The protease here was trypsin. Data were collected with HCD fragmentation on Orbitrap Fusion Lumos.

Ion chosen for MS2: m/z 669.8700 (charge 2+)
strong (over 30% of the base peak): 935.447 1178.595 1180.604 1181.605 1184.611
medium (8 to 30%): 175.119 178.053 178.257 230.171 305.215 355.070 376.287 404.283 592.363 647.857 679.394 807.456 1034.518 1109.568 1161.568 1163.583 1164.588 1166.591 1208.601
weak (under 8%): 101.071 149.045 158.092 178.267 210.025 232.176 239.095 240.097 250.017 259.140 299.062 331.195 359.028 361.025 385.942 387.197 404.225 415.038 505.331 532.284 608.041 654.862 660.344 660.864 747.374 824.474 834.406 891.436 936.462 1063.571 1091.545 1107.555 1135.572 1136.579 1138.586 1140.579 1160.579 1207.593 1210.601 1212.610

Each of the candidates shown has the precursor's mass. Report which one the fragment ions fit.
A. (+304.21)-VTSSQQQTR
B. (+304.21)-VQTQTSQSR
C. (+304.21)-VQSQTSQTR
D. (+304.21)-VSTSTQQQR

It is A, (+304.21)-VTSSQQQTR.

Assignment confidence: 99%
Annotated peaks:
y1 +R 175.119
y3 +QT 404.225
y4 +Q 532.284
y5 +Q 660.344
y6 +S 747.374
y7 +S 834.406
y8 +T 935.447
b1 +(+304.21)-V 404.283
b2 +T 505.331
b3 +S 592.363
b4 +S 679.394
b5 +Q 807.456
b7 +QQ 1063.571
y1-NH3 158.092
y2-NH3 259.140
y3-NH3 387.197
a1 376.287
prec-H2O(2+) 660.864
Q immonium 101.071
cleaved tag 305.215